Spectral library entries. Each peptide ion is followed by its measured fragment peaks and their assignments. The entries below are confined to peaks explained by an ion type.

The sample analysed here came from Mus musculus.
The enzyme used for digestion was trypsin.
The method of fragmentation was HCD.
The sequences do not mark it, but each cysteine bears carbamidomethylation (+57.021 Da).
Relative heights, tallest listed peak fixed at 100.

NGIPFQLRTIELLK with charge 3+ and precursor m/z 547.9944
101.071	3	imm. Q
102.055	8	imm. E
120.081	23	imm. F
129.102	54	y1-H2O
130.086	44	y1-NH3
144.077	35	a2
147.113	64	y1
155.045	4	b2-NH3
172.072	100	b2
187.145	3	y3++
197.129	4	internal TI-H2O
215.139	3	internal TI
217.134	20	internal PF-CO
242.187	6	y2-H2O
245.128	10	internal PF
257.161	3	a3
260.197	30	y2
267.145	11	b3-H2O
268.130	18	b3-NH3
285.156	54	b3
373.187	11	internal PFQ
373.280	4	y3
453.279	3	y11+++
557.349	4	y9++
630.886	12	y10++
679.415	30	y11++
679.915	32	y11++ isotope
743.419	3	internal PFQLRT
1113.701	4	y9
Confidence: high

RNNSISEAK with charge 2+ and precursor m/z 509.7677
102.055	20	imm. E
112.087	8	imm. R-NH3
129.103	100	y1-H2O
130.087	64	y1-NH3
147.113	70	y1
200.140	12	y2-H2O
201.124	8	y2-NH3
218.150	53	y2
236.617	6	b4++
329.182	9	y3-H2O
336.675	6	b6++
385.193	5	b3
434.226	6	y4
444.233	5	a4
472.227	25	b4
501.254	7	parent-NH3++
557.316	17	a5
585.311	19	b5
644.348	7	a6
654.332	18	b6-H2O
672.343	23	b6
773.391	50	a7
784.360	8	b7-NH3
801.386	80	b7
844.427	19	a8
872.423	15	b8
Confidence: high

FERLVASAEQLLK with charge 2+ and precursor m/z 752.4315
101.072	76	imm. Q
102.055	25	imm. E
120.081	40	imm. F
129.102	79	y1-H2O
130.087	55	y1-NH3
147.113	100	y1
199.181	7	internal LL-CO
201.087	6	internal AE
213.159	7	internal LV
227.174	5	internal LL
240.098	8	internal EQ-H2O
242.149	15	internal QL
242.187	5	y2-H2O
249.123	9	a2
258.109	10	internal EQ
260.197	57	y2
288.118	6	internal SAE
373.281	19	y3
428.739	5	b8-H2O++
433.221	10	b3
437.744	6	b8++
502.263	7	b9++
566.293	18	b10++
645.371	10	b5
716.408	23	b6
803.438	18	b7
846.482	9	a8
874.480	52	b8
975.523	18	a9
1003.521	95	b9
1071.641	5	y10
1103.584	15	a10
1131.580	86	b10
1216.672	48	a11
1244.661	27	b11
1329.749	19	a12
1357.741	18	b12
Confidence: high